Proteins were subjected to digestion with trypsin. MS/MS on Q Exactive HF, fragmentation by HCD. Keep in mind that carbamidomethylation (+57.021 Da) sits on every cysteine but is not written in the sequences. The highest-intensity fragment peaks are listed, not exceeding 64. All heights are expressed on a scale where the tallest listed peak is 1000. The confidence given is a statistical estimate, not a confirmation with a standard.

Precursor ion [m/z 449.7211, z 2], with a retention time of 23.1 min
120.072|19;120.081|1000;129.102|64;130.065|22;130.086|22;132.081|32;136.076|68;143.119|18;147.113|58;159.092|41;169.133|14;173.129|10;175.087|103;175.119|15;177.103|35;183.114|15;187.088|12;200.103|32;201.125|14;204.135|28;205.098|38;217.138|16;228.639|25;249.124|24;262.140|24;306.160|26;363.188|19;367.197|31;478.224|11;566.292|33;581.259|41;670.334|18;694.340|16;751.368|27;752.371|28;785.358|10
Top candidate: FGIMSTDK
Reliability: near certain
Explained intensity: 67%
Bonds covered: 6 of 7
Measured neutral mass: 897.428 Da
Residues the ladder does not order: M4-S5
Peaks accounted for: immonium F 120.081; y1-H2O 129.102; y1-NH3 130.086; y1 147.113; a2 177.103; b2-H2O 187.088; b2 205.098; y2 262.140; y3 363.188; y5 581.259; y6 694.340; y7 751.368